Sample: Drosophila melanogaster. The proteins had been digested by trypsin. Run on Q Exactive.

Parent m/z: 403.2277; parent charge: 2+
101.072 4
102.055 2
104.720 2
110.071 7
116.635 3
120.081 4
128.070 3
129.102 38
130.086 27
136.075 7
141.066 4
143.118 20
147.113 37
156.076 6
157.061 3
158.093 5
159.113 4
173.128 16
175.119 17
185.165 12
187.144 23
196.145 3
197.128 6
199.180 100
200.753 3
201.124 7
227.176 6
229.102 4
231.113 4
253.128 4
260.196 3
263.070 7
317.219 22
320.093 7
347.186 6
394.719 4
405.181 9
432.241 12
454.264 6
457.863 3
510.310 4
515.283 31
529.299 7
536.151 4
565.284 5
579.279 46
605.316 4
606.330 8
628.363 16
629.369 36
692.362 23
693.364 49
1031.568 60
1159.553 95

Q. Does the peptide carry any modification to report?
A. Yes, this peptide has oxidation on M3.

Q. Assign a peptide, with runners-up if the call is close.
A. LIM[+15.9949]DGIK - 0.99

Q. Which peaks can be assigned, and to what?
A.
147.113	y1
260.196	y2
317.219	y3
432.241	y4
579.279	y5
692.362	y6
227.176	b2
129.102	y1-H2O
130.086	y1-NH3
515.283	y5-CH4SO
628.363	y6-CH4SO
199.180	a2
394.719	parent-NH3^2+
320.093	internal M[+15.9949]DG